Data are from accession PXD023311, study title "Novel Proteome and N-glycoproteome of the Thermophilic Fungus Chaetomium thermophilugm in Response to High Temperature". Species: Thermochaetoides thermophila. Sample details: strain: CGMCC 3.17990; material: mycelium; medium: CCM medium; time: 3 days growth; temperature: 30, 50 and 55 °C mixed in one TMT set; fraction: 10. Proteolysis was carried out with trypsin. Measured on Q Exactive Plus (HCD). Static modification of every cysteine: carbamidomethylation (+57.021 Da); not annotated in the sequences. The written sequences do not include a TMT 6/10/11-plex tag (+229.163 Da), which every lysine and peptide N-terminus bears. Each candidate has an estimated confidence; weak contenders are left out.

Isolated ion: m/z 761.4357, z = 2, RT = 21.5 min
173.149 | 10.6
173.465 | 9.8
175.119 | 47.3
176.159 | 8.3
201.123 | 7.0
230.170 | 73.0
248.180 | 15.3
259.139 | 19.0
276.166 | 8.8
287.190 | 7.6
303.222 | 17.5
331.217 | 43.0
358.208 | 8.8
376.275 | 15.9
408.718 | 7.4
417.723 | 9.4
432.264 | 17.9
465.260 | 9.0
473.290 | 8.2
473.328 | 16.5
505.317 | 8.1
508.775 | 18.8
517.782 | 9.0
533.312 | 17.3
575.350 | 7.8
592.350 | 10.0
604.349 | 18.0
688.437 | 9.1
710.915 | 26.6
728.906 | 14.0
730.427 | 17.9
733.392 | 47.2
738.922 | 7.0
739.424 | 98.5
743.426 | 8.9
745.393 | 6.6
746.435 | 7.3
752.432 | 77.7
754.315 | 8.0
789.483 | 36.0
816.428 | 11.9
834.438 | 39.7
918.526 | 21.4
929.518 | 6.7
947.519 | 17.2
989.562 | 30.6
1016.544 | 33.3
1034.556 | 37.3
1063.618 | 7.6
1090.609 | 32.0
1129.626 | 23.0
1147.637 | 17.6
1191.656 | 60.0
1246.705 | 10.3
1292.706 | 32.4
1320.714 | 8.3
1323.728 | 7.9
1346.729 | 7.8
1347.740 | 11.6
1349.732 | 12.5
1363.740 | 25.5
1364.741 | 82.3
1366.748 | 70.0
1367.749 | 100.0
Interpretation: TTTAETLSLVTR
Confidence in the match: confident, 99%
Chemical formula: C62[13C]4H117N16[15N]O23; Monoisotopic mass: 1520.8613 Da; Precursor mass error: -2.9 ppm; Intensity explained: 53%; Backbone bonds with an ion: 11 of 11; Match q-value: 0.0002; Protein match: 26S proteasome regulatory subunit-like protein (CTHT_0005020, G0RY12)
Annotation: y1 at 175.12, y2 at 276.17, y5 at 575.35, y6 at 688.44, y7 at 789.48, y8 at 918.53, y9 at 989.56, y10 at 1090.61, y11 at 1191.66, b1 at 331.22, b2 at 432.26, b3 at 533.31, b4 at 604.35, b5 at 733.39, b6 at 834.44, b7 at 947.52, b8 at 1034.56, b9 at 1147.64, b10 at 1246.71, y2-NH3 at 259.14, y3-NH3 at 358.21, b6-H2O at 816.43, b7-H2O at 929.52, b8-H2O at 1016.54, b9-H2O at 1129.63, a1 at 303.22, a3 at 505.32, prec-H2O++ at 752.43, int. LS at 201.12, intact tag at 230.17